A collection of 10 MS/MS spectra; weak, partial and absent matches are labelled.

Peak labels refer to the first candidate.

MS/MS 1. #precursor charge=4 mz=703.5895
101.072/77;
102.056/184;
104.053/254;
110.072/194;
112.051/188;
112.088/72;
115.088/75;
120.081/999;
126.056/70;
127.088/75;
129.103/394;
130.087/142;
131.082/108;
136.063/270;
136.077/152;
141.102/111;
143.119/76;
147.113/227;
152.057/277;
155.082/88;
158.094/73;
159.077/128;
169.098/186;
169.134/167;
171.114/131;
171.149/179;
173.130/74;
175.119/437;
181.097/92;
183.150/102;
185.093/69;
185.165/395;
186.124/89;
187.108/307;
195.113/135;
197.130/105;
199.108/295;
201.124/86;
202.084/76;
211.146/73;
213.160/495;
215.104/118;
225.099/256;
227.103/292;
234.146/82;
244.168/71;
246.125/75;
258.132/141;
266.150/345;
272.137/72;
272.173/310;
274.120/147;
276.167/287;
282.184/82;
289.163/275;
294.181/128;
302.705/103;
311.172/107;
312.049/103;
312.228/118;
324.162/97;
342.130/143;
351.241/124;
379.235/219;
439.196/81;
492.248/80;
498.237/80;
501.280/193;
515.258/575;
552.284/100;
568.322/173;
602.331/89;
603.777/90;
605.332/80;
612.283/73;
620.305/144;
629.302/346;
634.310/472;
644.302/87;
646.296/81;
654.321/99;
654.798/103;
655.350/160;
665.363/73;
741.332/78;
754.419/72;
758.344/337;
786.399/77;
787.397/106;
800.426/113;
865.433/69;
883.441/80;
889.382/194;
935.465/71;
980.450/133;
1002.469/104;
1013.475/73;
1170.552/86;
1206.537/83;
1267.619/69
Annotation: imm. E (102.056), imm. M (104.053), imm. R-NH3 (112.088), y1-NH3 (158.094), y1 (175.119), a2 (185.165), b2 (213.160), y4^2 (258.132), internal PPA (266.150), y2-NH3 (272.137), internal PAL (282.184), y2 (289.163), internal PVN (311.172), b3 (312.228), internal PPAL (379.235), internal PEPPA (492.248), y4-NH3 (498.237), y4 (515.258), internal PEPPAL (605.332), y5 (629.302), y11^2 (634.310), b6-H2O (646.296), y6 (758.344), y7 (889.382), y8 (1002.469), b10-H2O (1013.475), y10 (1170.552), y22-NH3^2 (1206.537), y11 (1267.619)
Rank 1: VLVANS[Phospho]GPVNVSTPEPPALMENPENR (0.40); or VLVANSGPVNVST[Phospho]PEPPALMENPENR (0.30); or VLVANSGPVNVS[Phospho]TPEPPALMENPENR (0.20)

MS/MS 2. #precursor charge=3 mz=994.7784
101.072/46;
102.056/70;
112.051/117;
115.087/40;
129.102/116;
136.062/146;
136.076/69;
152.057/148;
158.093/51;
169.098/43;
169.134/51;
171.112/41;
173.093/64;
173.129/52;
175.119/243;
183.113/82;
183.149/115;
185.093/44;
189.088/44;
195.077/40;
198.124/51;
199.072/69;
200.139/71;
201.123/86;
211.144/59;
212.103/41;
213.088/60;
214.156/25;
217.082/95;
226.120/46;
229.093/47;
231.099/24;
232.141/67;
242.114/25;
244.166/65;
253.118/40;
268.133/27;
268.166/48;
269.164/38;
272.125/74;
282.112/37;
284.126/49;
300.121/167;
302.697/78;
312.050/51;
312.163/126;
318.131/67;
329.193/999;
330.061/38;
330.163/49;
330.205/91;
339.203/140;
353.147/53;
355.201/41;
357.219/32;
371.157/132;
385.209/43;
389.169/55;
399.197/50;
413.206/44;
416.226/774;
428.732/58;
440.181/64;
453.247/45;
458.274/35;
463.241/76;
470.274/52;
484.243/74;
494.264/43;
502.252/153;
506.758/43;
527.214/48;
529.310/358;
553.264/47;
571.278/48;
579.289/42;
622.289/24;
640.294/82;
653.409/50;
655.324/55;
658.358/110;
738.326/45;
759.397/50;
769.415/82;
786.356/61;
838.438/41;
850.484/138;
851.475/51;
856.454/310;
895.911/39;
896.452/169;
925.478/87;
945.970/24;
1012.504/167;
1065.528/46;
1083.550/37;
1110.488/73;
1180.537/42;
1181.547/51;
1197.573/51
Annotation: imm. Q (101.072), imm. E (102.056), y1-NH3 (158.093), internal TA (173.093), a2 (173.129), y1 (175.119), b2-H2O (183.113), internal PI-CO (183.149), internal SP (185.093), internal TS (189.088), internal SE-H2O (199.072), b2 (201.123), internal PI (211.144), internal ET-H2O (213.088), internal SE (217.082), internal NN (229.093), internal ET (231.099), y2 (232.141), internal SPG (242.114), internal SSP (272.125), internal SET-H2O (300.121), y3-NH3 (312.163), internal SET (318.131), y3 (329.193), b3 (330.163), internal PIQ (339.203), internal LSPG (355.201), internal SSPI (385.209), internal SETA (389.169), y4-NH3 (399.197), b4-H2O (413.206), y4 (416.226), y8^2 (428.732), internal PIQN (453.247), y9-H3PO4^2 (463.241), b5-H2O (484.243), b5 (502.252), y10-H3PO4^2 (506.758), y5 (529.310), b6-H2O (571.278), y6 (658.358), y7 (759.397), y8-H2O (838.438), y8 (856.454), y9-H3PO4 (925.478), y10-H3PO4 (1012.504), y11-H3PO4 (1083.550), y10 (1110.488), y12-H3PO4 (1197.573)
Rank 1: LSETASSPIQNGTSEANNASS[Phospho]PTELSPGR (0.95)

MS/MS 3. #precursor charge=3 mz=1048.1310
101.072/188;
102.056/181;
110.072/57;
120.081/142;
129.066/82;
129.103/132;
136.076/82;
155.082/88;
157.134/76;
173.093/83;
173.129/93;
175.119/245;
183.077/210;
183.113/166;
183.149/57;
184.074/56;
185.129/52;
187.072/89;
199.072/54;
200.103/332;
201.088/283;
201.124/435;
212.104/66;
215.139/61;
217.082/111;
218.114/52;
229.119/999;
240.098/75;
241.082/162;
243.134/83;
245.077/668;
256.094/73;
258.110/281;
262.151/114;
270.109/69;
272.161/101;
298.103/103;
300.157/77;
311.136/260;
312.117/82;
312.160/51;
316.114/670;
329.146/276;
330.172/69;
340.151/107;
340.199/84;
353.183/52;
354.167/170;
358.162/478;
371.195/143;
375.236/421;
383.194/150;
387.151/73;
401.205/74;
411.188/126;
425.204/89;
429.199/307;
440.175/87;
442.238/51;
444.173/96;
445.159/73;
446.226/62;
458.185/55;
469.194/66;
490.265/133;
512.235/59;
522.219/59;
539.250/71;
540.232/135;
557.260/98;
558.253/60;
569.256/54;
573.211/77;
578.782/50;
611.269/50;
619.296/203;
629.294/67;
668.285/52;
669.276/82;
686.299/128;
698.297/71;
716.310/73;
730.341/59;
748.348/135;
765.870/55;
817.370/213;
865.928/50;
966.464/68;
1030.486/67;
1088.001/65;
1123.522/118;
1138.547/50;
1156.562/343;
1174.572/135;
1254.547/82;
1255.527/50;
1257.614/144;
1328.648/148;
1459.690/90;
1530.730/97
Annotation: imm. Q (101.072), imm. E (102.056), internal AT-H2O (155.082), internal LA-CO (157.134), internal AT (173.093), y1 (175.119), internal EA-H2O (183.077), internal LA (185.129), internal AD (187.072), internal ES-H2O (199.072), internal AQ (200.103), internal EA (201.088), a2 (201.124), internal PN (212.104), internal EL-CO (215.139), internal ES (217.082), b2 (229.119), internal QE-H2O (240.098), internal EL (243.134), internal DE (245.077), internal QE (258.110), y2 (262.151), internal SLA (272.161), internal DEA-H2O (298.103), internal LAD (300.157), internal EAQ-H2O (311.136), internal DEA (316.114), internal EAQ (329.146), a3 (330.172), b3-H2O (340.151), internal PNK (340.199), internal QEL-H2O (353.183), b3 (358.162), internal QEL (371.195), y3 (375.236), internal ADEA (387.151), a4 (401.205), b4-H2O (411.188), b4 (429.199), internal DEAQ (444.173), internal DEAE (445.159), y7^2 (458.185), y4 (490.265), y8^2 (522.219), b5-H2O (539.250), b5-NH3 (540.232), b5 (557.260), y10-H3PO4^2 (578.782), y5 (619.296), b6-H2O (668.285), b6-NH3 (669.276), b6 (686.299), y6-H2O (730.341), y6 (748.348), y14-H3PO4^2 (765.870), y7-H3PO4 (817.370), y16-H3PO4^2 (865.928), y19-H3PO4^2 (1030.486), y20-H3PO4^2 (1088.001), y21-H3PO4^2 (1123.522), y10-H3PO4 (1156.562), y10 (1254.547), y11-H3PO4 (1257.614), y12-H3PO4 (1328.648), y13-H3PO4 (1459.690), y14-H3PO4 (1530.730)
Rank 1: LDEAQELADEAESLAMATPNKS[Phospho]EEDLSR (0.98)

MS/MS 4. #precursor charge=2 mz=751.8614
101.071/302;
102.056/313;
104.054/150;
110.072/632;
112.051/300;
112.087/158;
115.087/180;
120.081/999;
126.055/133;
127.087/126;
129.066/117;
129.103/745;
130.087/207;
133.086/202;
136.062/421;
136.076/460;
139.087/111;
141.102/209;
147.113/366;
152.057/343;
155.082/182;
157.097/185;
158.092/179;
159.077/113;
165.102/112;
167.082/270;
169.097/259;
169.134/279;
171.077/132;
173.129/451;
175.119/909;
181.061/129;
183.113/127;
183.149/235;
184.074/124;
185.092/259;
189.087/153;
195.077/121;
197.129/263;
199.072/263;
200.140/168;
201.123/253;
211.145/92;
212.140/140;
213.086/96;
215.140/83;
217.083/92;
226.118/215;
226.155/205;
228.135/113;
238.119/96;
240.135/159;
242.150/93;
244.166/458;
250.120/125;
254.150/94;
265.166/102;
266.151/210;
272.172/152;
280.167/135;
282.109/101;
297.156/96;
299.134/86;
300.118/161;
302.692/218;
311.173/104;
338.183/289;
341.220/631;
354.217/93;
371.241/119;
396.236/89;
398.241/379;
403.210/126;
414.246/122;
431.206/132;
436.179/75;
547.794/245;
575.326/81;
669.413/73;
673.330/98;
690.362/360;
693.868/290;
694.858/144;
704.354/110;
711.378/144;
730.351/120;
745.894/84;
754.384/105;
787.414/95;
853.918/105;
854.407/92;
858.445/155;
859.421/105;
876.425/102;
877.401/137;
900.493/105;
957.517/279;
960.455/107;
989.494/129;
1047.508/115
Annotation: a1 (101.071), imm. H (110.072), imm. F (120.081), y1-H2O (129.103), y1-NH3 (130.087), y1 (147.113), y2-H2O (226.155), y2 (244.166), b3-H3PO4 (311.173), y3 (341.220), y4 (398.241), y11^2 (547.794), y9 (900.493), y10 (957.517)
Rank 1: QS[Phospho]IHGGFGQLGPPK (0.99)

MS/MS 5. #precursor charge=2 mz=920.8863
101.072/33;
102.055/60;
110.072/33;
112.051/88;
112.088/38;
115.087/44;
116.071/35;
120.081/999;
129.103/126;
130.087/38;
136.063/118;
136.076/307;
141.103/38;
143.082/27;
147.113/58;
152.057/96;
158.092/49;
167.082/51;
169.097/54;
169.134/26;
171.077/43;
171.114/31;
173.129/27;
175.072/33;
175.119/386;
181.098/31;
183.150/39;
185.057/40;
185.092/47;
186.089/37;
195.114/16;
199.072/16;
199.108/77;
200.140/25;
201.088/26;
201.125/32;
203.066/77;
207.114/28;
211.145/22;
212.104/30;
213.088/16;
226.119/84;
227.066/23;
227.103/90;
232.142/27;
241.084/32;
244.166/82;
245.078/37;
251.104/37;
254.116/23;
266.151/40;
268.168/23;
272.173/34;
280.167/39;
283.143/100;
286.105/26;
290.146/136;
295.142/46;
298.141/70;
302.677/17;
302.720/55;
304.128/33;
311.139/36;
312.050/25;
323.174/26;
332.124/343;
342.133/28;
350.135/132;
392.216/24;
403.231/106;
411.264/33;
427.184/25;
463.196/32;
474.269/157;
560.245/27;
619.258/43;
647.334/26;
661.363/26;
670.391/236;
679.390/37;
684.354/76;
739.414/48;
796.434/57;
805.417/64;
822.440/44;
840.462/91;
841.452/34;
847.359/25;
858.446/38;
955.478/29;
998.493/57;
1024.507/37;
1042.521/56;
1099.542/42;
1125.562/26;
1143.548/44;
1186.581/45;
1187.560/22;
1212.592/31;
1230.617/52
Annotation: imm. R-NH3 (112.088), imm. F (120.081), imm. Y (136.076), y1-NH3 (158.092), internal VA (171.114), a2 (175.072), y1 (175.119), b2-H2O (185.057), b2 (203.066), internal YS (251.104), internal PVA (268.168), internal FY-CO (283.143), y2 (290.146), internal FY (311.139), b3-H2O (332.124), b3 (350.135), y3 (403.231), y4 (474.269), y6 (670.391), y7-H3PO4 (739.414), y8-H3PO4 (840.462), y9-H3PO4 (955.478), y10-H3PO4 (1042.521)
Rank 1: DSFYSTSDTS[Phospho]PVAIDR (0.95)

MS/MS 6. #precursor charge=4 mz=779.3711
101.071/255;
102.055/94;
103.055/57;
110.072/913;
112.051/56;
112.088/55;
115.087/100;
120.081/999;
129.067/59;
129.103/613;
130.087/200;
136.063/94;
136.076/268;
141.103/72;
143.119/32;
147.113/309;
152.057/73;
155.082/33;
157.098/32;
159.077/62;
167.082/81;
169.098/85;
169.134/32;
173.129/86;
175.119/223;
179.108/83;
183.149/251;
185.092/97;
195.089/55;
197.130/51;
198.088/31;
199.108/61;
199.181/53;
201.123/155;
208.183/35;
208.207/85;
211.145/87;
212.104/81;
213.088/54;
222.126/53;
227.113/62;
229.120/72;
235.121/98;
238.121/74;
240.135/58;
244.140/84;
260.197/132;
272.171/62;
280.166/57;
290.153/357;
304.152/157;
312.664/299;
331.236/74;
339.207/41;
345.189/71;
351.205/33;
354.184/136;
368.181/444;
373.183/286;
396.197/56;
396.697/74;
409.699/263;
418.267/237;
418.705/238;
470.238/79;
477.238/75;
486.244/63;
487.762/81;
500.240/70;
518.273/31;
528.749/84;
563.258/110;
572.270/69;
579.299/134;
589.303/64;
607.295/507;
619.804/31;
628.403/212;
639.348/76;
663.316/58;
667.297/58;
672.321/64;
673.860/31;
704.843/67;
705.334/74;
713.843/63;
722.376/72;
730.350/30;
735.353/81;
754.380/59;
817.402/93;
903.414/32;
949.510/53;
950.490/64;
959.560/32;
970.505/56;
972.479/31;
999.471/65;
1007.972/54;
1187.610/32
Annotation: imm. Q (101.071), imm. E (102.055), imm. H (110.072), imm. R-NH3 (112.088), imm. F (120.081), internal GA (129.067), y1-H2O (129.103), y1-NH3 (130.087), imm. Y (136.076), y1 (147.113), internal SP-CO (157.098), internal GT (159.077), internal SP-H2O (167.082), internal PI-CO (183.149), internal SP (185.092), internal HG (195.089), y4-NH3^2 (201.123), internal PI (211.145), b2-NH3 (227.113), internal PH (235.121), b2 (244.140), y2 (260.197), b5^2 (304.152), y3 (331.236), a3 (345.189), b6^2 (368.181), b3 (373.183), b7-H2O^2 (409.699), y4 (418.267), b7^2 (418.705), b4 (470.238), b8^2 (500.240), b9^2 (528.749), b10-H3PO4^2 (563.258), a5 (579.299), b5 (607.295), b11-H3PO4^2 (619.804), y6 (628.403), b12-H3PO4^2 (663.316), b13-H3PO4^2 (713.843), y15^2 (722.376), b6 (735.353), b8 (999.471)
Rank 1: SREPHQTYGS[Phospho]LSTFHGTGAFGTSPISALK (0.65); or SREPHQTYGSLSTFHGTGAFGTS[Phospho]PISALK (0.15); or SREPHQTYGSLSTFHGTGAFGT[Phospho]SPISALK (0.10); or SREPHQTYGSLS[Phospho]TFHGTGAFGTSPISALK (0.05)

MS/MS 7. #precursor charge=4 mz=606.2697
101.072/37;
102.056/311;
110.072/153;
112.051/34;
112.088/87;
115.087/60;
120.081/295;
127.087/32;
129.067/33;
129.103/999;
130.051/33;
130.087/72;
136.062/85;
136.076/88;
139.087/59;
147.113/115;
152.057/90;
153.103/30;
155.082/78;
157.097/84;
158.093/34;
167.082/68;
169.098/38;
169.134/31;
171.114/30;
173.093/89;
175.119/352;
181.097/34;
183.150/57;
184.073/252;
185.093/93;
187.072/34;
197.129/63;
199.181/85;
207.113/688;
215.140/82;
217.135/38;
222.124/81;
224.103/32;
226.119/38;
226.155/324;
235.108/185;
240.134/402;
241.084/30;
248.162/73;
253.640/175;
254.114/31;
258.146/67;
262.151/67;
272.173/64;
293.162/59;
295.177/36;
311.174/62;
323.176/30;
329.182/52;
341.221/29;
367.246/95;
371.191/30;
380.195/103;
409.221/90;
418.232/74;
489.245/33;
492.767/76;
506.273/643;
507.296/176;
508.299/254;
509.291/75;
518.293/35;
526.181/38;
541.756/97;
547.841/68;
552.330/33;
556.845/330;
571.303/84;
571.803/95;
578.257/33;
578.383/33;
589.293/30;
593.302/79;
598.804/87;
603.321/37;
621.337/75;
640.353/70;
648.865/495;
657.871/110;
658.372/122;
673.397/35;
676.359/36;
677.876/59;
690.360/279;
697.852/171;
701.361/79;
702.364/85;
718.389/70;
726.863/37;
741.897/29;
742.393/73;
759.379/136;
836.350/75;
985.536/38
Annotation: a1 (102.056), imm. R-NH3 (112.088), imm. F (120.081), y1-NH3 (158.093), y1 (175.119), b2-H2O (240.134), y4^2 (253.640), b2 (258.146), y2 (262.151), b3-H2O (311.174), b3 (329.182), y7-H3PO4^2 (380.195), y3 (409.221), y4-NH3 (489.245), y9-H3PO4^2 (492.767), y4 (506.273), y9^2 (541.756), y5 (593.302), y11-H3PO4^2 (621.337), y12-H3PO4^2 (677.876), y6 (690.360), y12^2 (726.863), y13-H3PO4^2 (742.393), y7-H3PO4 (759.379)
Rank 1: EKATS[Phospho]DEEIEKPKS[Phospho]PSPFSR (0.70); or EKAT[Phospho]SDEEIEKPKS[Phospho]PSPFSR (0.30)

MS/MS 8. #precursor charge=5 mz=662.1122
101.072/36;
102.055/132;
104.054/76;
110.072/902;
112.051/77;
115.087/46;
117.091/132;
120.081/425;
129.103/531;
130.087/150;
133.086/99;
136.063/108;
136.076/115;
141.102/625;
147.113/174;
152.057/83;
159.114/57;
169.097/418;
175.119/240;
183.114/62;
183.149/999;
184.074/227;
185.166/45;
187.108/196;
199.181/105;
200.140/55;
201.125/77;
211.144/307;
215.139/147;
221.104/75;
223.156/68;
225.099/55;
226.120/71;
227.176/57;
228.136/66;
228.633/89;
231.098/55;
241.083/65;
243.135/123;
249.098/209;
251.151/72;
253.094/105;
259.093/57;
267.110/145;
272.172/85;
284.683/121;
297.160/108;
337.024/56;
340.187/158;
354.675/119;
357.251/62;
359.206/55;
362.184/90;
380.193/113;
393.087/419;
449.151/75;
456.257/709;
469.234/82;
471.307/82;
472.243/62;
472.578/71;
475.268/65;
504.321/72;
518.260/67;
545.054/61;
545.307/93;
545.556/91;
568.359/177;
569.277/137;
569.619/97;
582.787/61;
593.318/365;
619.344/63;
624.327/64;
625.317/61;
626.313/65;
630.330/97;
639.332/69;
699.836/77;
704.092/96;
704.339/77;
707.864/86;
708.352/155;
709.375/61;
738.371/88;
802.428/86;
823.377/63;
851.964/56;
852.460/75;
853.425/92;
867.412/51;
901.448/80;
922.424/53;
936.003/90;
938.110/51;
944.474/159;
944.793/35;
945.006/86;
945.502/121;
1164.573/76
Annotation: imm. Q (101.072), imm. E (102.055), imm. H (110.072), a2 (141.102), b2 (169.097), y1 (175.119), y4^2 (228.633), y2 (272.172), y5^2 (297.160), internal PIE (340.187), y6^2 (354.675), y3 (359.206), internal HIE-H2O (362.184), internal HIE (380.193), y4 (456.257), y12^3 (472.243), y12^3 13C (472.578), y9^2 (518.260), y15^3 (569.277), y10^2 (582.787), y5 (593.318), y11-H2O^2 (630.330), y11^2 (639.332), y12^2 (707.864), y6 (708.352), y7 (823.377), y15^2 (853.425), y8 (922.424), y10 (1164.573)
Rank 1: PAPIEEGSNT[Phospho]PGRQSPGHHIELVDDHPSPR (0.40); or PAPIEEGSNTPGRQS[Phospho]PGHHIELVDDHPSPR (0.30); or PAPIEEGS[Phospho]NTPGRQSPGHHIELVDDHPSPR (0.20)

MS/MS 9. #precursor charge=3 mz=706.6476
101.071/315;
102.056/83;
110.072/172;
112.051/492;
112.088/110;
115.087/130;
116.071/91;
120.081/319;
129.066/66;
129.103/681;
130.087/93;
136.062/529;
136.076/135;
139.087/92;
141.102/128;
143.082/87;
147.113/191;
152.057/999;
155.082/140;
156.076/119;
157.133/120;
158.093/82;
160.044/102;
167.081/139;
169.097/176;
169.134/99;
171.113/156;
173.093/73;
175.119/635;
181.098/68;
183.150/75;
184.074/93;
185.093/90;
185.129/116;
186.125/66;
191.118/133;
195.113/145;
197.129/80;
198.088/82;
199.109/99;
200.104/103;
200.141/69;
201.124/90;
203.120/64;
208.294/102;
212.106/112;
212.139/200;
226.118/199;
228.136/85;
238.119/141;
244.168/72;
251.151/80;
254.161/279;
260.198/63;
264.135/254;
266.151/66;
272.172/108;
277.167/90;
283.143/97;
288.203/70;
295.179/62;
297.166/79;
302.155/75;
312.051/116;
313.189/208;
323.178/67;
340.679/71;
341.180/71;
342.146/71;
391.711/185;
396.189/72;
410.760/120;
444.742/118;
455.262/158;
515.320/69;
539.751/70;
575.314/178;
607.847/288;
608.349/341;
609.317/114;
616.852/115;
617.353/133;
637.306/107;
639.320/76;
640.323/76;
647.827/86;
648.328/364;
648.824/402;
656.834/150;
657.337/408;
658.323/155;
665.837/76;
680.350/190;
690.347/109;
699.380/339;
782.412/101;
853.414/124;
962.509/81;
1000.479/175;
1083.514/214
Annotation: imm. Q (101.071), imm. E (102.056), imm. R-NH3 (112.088), a2 (157.133), y1-NH3 (158.093), y1 (175.119), b2 (185.129), b3-H2O (295.179), b3 (313.189), y7-H3PO4^2 (391.711), y9^2 (539.751), y6 (699.380), y7-H3PO4 (782.412)
Rank 1: IAQMVAASST[Phospho]PTT[Phospho]PNALER (0.50); or IAQMVAASS[Phospho]TPTT[Phospho]PNALER (0.20); or IAQMVAAS[Phospho]STPTT[Phospho]PNALER (0.15); or other (0.15)

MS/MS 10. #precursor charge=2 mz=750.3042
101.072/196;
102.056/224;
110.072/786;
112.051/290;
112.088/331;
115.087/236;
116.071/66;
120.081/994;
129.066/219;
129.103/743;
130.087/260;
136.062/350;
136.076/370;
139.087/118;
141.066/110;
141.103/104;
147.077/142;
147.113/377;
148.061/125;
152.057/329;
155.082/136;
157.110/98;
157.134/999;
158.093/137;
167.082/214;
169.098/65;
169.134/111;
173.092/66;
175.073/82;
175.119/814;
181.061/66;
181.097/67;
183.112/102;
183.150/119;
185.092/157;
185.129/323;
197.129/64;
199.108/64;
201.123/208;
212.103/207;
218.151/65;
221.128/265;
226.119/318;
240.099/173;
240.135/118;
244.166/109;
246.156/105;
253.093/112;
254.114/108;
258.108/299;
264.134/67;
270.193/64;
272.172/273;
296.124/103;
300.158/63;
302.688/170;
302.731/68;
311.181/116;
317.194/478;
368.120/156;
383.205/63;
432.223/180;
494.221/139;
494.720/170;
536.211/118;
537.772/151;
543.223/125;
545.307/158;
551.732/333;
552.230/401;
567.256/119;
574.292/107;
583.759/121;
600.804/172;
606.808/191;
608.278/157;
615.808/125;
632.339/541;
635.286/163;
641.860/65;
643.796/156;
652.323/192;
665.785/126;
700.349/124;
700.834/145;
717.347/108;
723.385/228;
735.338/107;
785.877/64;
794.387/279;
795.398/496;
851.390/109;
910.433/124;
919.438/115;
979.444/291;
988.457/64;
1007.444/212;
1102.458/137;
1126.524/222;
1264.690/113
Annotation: imm. R-NH3 (112.088), imm. F (120.081), imm. Y (136.076), a2 (147.077), y1-H2O (157.110), y1-NH3 (158.093), b2 (175.073), y1 (175.119), y2 (246.156), b3-H2O (258.108), internal LDA (300.158), y3 (317.194), y4 (432.223), y5 (545.307), y6 (632.339), y7 (795.398), y8 (910.433), y9-H3PO4 (979.444), y10-H3PO4 (1126.524)
Rank 1: SSTFS[Phospho]DYSLDAAR (0.95)

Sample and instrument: The origin of the sample is Neurospora crassa. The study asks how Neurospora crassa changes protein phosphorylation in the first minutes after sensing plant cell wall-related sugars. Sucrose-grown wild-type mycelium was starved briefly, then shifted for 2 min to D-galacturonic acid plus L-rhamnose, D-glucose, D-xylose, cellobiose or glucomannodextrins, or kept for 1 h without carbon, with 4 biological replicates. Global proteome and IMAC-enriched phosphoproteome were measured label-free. For digestion, trypsin was used. Recorded on Q Exactive.